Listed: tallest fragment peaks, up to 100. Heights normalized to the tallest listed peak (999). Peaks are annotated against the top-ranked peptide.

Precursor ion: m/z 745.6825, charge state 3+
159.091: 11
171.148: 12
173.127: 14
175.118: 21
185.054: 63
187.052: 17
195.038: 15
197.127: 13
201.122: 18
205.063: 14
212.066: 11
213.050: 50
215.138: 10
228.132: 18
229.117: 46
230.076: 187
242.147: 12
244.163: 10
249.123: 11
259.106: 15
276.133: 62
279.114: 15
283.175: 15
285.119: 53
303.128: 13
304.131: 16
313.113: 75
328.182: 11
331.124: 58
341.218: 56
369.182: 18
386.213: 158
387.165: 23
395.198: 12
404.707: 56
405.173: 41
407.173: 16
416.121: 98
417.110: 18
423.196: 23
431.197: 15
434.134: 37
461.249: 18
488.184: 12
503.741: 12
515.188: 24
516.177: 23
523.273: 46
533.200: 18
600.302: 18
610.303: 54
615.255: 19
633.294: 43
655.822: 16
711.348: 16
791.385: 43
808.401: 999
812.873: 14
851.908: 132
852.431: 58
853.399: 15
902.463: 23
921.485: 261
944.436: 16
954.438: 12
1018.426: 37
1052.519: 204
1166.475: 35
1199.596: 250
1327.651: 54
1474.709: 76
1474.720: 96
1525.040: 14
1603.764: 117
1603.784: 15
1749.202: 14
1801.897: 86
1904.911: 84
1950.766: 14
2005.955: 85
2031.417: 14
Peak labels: 175.12 = y1; 386.21 = y3; 523.27 = y4; 610.30 = y5; 711.35 = y6; 808.40 = y7; 404.71 = y7²⁺; 921.49 = y8; 461.25 = y8²⁺; 1052.52 = y9; 1199.60 = y10; 600.30 = y10²⁺; 1327.65 = y11; 1474.72 = y12; 1603.76 = y13; 1801.90 = y15; 1904.91 = y16; 2005.96 = y17; 230.08 = b2; 331.12 = b3; 434.13 = b4; 533.20 = b5; 369.18 = y3-NH3; 655.82 = y11-NH3²⁺; 944.44 = y16-NH3²⁺; 212.07 = b2-H2O; 213.05 = b2-NH3; 313.11 = b3-H2O; 416.12 = b4-H2O; 417.11 = b4-NH3; 515.19 = b5-H2O; 516.18 = b5-NH3; 1018.43 = b9-H2O; 1166.48 = b10-NH3; 303.13 = a3; 187.05 = internal-TC-H2O; 201.12 = internal-VE-CO; 205.06 = internal-TC; 229.12 = internal-VE; 276.13 = internal-FQ; 279.11 = internal-FM; 304.13 = internal-TCV; 387.17 = internal-EFQ-H2O; 405.17 = internal-EFQ; 407.17 = internal-QFM; 423.20 = internal-PTSH; 431.20 = internal-CVVE
Best match: DNTCVVEFQFMLPTSHPNR, probability 90%
Protein: Acetyl-CoA carboxylase 1 (ACACA, Q13085)
Measured neutral mass: 2234.026 Da

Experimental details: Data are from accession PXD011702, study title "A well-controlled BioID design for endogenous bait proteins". organism=Homo sapiens. The study develops a BioID proximity-labelling design for endogenous p53 in which a T2A-BirA* module is knocked into the TP53 locus and a base editor converts T2A cleavage into a p53-BirA* fusion, giving isogenic control and bait populations. Endogenous-design samples are compared with forced overexpression of p53-BirA* and parental controls by label-free quantification after doxorubicin treatment, in biological triplicate. Conditions of this sample: strain: HCT116; material: cells; treatment: doxorubicin and biotin; dose: doxorubicin 1 µM; biotin 50 µM; time: 24 h; medium: McCoy's 5A with dialyzed FBS; extract: streptavidin enrichment of biotinylated proteins. Peptides were produced with trypsin as the protease. Acquired on Q Exactive. Processing: isotope clusters collapsed and converted to charge 1; other peaks left as measured.